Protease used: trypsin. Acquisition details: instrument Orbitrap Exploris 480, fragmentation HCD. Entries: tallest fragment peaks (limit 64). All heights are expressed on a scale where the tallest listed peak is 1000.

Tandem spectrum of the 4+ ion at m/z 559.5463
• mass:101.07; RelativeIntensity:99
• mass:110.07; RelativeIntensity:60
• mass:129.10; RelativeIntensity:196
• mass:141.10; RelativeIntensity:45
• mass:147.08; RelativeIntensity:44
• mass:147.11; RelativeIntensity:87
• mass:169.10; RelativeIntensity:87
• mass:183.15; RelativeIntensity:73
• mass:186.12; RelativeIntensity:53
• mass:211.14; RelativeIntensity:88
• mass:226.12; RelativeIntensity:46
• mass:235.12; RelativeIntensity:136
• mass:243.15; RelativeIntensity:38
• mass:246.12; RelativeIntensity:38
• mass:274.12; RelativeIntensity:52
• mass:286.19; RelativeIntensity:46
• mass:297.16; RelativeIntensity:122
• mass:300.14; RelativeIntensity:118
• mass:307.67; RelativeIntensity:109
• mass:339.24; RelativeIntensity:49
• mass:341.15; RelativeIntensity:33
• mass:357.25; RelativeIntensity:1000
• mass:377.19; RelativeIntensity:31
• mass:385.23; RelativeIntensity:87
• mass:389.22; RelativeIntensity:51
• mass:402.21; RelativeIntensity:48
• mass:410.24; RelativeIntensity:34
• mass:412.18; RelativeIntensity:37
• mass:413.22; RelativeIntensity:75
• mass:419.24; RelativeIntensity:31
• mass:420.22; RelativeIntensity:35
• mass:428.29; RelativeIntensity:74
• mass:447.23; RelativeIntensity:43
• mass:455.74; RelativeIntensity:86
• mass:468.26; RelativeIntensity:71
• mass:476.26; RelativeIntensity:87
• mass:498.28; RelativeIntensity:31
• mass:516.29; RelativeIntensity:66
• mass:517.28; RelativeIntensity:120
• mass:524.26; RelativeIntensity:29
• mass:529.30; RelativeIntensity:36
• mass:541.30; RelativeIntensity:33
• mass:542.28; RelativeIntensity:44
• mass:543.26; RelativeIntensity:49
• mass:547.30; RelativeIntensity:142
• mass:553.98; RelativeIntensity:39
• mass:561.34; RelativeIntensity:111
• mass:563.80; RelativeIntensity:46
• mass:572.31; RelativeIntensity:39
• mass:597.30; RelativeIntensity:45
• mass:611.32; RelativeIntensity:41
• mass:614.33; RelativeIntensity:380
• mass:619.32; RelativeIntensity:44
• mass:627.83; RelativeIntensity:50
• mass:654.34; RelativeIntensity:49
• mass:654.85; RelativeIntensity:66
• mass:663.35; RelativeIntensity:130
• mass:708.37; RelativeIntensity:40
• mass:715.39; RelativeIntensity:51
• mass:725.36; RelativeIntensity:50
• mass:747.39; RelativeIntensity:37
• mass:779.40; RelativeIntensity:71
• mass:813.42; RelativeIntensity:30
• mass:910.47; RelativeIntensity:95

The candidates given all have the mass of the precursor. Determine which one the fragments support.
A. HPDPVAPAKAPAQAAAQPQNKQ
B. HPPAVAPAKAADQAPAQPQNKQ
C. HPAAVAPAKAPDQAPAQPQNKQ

C
b and y ion matches: 11 for A, 14 for B and 18 for C.

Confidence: 0.99
Peak labels:
101.07  imm(Q)
110.07  imm(H)
147.08  y1
235.12  b2
297.16  int. QAP
307.67  y5(2+)
341.15  int. PDQ
377.19  b4
389.22  y3
410.24  int. PAAVA
412.18  int. APDQ
447.23  y8-NH3(2+)
455.74  y8(2+)
468.26  int. PQNK
476.26  b5
517.28  y4
529.30  b6-H2O
547.30  b6
563.80  b12(2+)
597.30  y5-NH3
614.33  y5
619.32  b13-NH3(2+)
627.83  b13(2+)
654.34  b20(3+)
654.85  b14-NH3(2+)
663.35  b14(2+)
715.39  b8
725.36  y6-NH3
747.39  b16(2+)
813.42  y7
910.47  y8